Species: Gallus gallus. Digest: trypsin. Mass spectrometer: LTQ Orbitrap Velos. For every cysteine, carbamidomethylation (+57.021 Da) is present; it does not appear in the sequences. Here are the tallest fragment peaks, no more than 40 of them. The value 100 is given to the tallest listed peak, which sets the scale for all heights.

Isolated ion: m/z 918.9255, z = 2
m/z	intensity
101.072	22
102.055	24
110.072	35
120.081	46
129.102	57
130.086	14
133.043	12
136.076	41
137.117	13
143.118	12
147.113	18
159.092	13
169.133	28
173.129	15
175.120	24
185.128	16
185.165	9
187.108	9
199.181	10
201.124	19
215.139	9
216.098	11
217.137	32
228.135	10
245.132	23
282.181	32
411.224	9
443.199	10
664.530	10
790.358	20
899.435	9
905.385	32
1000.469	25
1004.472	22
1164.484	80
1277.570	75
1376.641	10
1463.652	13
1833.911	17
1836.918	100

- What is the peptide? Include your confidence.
  IMESVLCVDYTDEPR[Label:13C(6)15N(4)] 99%

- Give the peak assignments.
  - Imm-E, 102.055
- Imm-C(cam), 133.043
- Imm-Y, 136.076
- y1, 185.128
- int(SV), 187.108
- a2, 217.137
- b2, 245.132
- y2, 282.181
- y3, 411.224
- b4-H2O, 443.199
- y6, 790.358
- y7, 905.385
- y8, 1004.472
- y9, 1164.484
- y10, 1277.570
- y11, 1376.641
- y12, 1463.652

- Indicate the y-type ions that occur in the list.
  y1, y2, y3, y6, y7, y8, y9, y10, y11 and y12.

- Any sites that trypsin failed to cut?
  None.

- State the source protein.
  DnaJ homolog subfamily C member 9 (DNAJC9, E1C8S9), residues 144 to 158.

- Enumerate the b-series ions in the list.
  b2.